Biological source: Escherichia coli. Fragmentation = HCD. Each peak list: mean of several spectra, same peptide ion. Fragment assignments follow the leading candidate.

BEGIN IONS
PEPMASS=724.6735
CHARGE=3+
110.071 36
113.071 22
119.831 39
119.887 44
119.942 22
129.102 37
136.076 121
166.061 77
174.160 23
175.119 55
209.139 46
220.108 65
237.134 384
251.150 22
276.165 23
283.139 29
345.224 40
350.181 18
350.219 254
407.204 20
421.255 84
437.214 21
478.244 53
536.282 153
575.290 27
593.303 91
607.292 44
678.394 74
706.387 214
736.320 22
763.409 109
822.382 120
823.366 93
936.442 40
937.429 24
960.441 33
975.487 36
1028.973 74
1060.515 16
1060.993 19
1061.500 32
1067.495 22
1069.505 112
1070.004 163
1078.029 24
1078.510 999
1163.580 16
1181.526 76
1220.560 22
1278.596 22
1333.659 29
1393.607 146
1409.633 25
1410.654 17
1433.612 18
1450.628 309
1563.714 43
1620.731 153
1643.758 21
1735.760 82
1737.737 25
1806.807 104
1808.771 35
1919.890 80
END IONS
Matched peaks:
immonium H	110.071
y1	175.119
a2	209.139
b2	237.134
y2	276.165
b3	350.219
y3	407.204
b4	421.255
internal HLAD	437.214
y4	478.244
b5	536.282
b6-H2O	575.290
b6	593.303
y5	607.292
a7	678.394
b7	706.387
b8	763.409
y7	823.366
y8	936.442
b10	975.487
Top candidate: VHLADGLGPDNM[Oxidation]LSEEAMTR, confident
Formula: C89H146N26O33S2
Matched intensity: 35%
Protein's organism: Escherichia coli
Order not shown by the fragments: V1-H2, P9-D10, N11-M12, S14-E15